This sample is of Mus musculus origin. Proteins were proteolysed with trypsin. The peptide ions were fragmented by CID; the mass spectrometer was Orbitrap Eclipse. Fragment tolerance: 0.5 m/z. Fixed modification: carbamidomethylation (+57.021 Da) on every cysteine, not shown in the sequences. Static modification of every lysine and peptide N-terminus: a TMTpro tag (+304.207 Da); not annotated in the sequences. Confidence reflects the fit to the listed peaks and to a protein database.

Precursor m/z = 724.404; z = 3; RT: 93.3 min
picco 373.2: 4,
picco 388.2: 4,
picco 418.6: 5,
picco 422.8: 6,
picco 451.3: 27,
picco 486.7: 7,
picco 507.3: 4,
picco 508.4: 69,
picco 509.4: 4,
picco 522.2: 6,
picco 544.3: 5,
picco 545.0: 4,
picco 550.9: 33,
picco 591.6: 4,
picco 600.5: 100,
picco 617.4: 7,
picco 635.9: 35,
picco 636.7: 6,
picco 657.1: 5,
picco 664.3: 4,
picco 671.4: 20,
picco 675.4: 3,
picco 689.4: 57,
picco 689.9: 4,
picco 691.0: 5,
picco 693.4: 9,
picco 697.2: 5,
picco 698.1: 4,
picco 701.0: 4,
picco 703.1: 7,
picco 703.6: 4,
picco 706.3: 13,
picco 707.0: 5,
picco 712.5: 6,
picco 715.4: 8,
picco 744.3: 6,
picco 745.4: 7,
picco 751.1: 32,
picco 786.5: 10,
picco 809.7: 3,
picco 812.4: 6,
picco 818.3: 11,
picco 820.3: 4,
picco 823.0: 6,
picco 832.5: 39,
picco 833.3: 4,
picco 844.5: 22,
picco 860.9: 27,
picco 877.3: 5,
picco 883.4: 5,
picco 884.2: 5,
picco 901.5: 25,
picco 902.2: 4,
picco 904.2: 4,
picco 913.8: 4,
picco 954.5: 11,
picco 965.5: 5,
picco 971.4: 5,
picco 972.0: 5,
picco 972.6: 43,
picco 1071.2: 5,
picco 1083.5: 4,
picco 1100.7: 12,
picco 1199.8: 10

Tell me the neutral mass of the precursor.
2170.190 Da; that is (m/z − 1.00728) times 3.

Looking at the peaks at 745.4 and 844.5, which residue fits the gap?
gap=99.1; residue=valine (V); residue mass=99.1

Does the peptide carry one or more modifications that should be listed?
None to report.

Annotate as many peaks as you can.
{"y2": 508.4, "y3": 671.4, "y4": 786.5, "y5": 901.5, "b3": 617.4, "b4": 745.4, "b5": 844.5, "b6": 972.6, "b7": 1100.7, "b7++": 550.9, "b8": 1199.8, "b9++": 635.9, "b10++": 693.4, "b11++": 751.1, "b12++": 832.5, "b13++": 860.9, "y1 or y5++": 451.3, "y8++ or b8++": 600.5, "y6-H2O or b6-H2O": 954.5, "y2 13C": 509.4}

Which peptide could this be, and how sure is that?
1. LAQQVQQVADDYGK [99%]

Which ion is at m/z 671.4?
m/z 671.4 corresponds to y3, i.e. the last 3 residues (YGK), charge 1+.

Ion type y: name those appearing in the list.
y2, y3, y4 and y5.

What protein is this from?
Probable ATP-dependent RNA helicase DDX17 (Ddx17, Q501J6), residues 177 to 190.

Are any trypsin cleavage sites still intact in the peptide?
No.